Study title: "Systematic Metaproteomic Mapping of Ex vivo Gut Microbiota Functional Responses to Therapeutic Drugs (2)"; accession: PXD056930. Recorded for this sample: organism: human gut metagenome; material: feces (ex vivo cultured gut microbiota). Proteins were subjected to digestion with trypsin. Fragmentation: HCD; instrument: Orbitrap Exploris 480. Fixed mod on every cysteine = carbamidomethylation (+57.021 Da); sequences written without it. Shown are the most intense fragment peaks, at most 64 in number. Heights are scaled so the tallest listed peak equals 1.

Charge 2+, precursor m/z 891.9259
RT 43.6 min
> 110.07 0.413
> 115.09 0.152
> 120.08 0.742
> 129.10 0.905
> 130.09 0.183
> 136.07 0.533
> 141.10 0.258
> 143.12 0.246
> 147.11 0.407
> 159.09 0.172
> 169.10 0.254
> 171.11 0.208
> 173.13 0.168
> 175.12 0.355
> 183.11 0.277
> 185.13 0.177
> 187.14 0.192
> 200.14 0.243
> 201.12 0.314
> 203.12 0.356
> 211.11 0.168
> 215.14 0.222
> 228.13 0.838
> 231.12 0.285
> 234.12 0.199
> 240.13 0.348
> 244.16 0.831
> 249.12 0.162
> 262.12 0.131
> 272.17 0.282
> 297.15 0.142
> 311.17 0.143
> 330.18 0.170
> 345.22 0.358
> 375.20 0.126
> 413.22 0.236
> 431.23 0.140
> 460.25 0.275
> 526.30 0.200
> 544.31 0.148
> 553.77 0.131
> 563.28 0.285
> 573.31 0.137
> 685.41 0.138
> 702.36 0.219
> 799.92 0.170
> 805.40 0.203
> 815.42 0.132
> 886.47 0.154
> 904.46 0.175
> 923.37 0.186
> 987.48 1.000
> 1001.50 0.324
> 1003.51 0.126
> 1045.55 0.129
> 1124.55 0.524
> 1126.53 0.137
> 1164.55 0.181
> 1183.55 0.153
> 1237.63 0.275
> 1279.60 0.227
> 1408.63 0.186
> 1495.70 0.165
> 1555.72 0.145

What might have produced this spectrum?
INFEDYDAIELTDPK
Conf.: 99%

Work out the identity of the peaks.
120.08 (imm. F), 129.10 (y1-18), 130.09 (y1-17), 136.07 (imm. Y), 147.11 (y1), 200.14 (a2), 211.11 (b2-17), 228.13 (b2), 244.16 (y2), 375.20 (b3), 460.25 (y4), 573.31 (y5), 702.36 (y6), 886.47 (y8), 1001.50 (y9), 1164.55 (y10), 1279.60 (y11), 1408.63 (y12), 1555.72 (y13)
Probably mixed in: MVVTLIHPIAMDDGLR (2+, m/z 890.98): 175.12 (y1), 231.12 (b2), 345.22 (y3), 431.23 (b4), 544.31 (b5), 987.48 (y9), 1124.55 (y10), 1237.63 (y11)